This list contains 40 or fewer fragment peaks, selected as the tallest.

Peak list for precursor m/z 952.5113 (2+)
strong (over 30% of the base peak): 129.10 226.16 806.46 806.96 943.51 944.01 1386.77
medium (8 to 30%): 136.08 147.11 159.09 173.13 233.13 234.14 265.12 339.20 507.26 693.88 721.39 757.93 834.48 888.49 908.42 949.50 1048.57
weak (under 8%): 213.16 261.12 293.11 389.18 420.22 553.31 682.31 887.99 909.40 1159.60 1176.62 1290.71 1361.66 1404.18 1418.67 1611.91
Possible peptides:
1. EYPKPLQVN[+0.9840]ITLSWSK | secure
Elemental formula: C89H138N20O26
Intensity explained: 90%
Bond coverage: 13 of 15
Protein: Netrin-G1 (NTNG1, Q9Y2I2)
Organism: Homo sapiens
Precursor neutral mass: 1903.008 Da
Residues the ladder does not order: P5-L6, T11-L12
Fragment matches: y(1) (147.11), y(2) (234.14), y(3) (420.22), y(4) (507.26), y(6) (721.39), y(7) (834.48), y(8) (949.50), y(9) (1048.57), y(10) (1176.62), y(12) (1386.77), y(12)^2 (693.88), y(13)^2 (757.93), y(14) (1611.91), y(14)^2 (806.46), y(15)^2 (887.99), b(2) (293.11), y(1)-H2O (129.10), y(10)-NH3 (1159.60), a(2) (265.12), p-H2O^2 (943.51), p-NH3^2 (944.01), int. PK (226.16), int. YP-CO (233.13), int. YP (261.12), int. PLQ (339.20), imm. Y (136.08), imm. W (159.09), y(14)^2 iso1 (806.96)

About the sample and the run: This sample is of Homo sapiens origin. Digestion of the proteins employed trypsin. Dissociation method: HCD.